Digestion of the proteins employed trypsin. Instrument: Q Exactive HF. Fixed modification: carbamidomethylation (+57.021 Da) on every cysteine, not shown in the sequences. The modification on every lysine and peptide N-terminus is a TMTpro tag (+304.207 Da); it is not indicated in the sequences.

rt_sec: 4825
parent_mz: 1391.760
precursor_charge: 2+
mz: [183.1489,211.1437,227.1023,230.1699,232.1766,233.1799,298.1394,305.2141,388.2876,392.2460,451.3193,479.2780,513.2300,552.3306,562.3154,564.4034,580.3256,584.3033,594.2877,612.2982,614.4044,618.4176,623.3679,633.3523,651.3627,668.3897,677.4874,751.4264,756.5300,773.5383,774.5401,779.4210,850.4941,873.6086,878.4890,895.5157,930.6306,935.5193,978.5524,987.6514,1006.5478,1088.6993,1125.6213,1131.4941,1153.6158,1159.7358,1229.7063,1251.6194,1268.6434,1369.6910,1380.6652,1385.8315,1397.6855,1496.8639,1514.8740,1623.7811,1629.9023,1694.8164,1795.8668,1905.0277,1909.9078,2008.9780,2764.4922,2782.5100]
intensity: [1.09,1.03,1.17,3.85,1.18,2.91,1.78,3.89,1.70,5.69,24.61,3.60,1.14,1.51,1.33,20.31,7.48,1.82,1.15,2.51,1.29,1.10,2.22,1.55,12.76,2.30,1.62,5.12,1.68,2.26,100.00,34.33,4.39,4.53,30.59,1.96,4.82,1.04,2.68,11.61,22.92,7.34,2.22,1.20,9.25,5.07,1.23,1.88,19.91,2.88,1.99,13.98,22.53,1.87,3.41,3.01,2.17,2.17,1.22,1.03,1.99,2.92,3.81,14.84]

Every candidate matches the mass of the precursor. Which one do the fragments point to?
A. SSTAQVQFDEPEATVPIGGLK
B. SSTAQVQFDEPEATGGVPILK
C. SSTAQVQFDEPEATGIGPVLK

Candidate B: SSTAQVQFDEPEATGGVPILK. b and y ions matched in the spectrum: 22 for A, 28 for B and 23 for C.

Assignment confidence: secure, 99%
Explained peaks:
y1 451.3193
y2 564.4034
y3 677.4874
y4 774.5401
y5 873.6086
y6 930.6306
y7 987.6514
y8 1088.6993
y9 1159.7358
y11 1385.8315
y12 1514.8740
y13 1629.9023
y15 1905.0277
b1 392.2460
b2 479.2780
b3 580.3256
b4 651.3627
b5 779.4210
b6 878.4890
b7 1006.5478
b8 1153.6158
b9 1268.6434
b10 1397.6855
b12 1623.7811
b13 1694.8164
b14 1795.8668
b16 1909.9078
b17 2008.9780
y4-H2O 756.5300
y12-H2O 1496.8639
b3-H2O 562.3154
b4-H2O 633.3523
b9-NH3 1251.6194
b10-NH3 1380.6652
a3 552.3306
a4 623.3679
a5 751.4264
a6 850.4941
a7 978.5524
a8 1125.6213
a10 1369.6910
parent 2782.5100
int. PI-CO 183.1489
int. PI 211.1437
int. EP 227.1023
int. PEA 298.1394
int. PEATGG 513.2300
tag ion 305.2141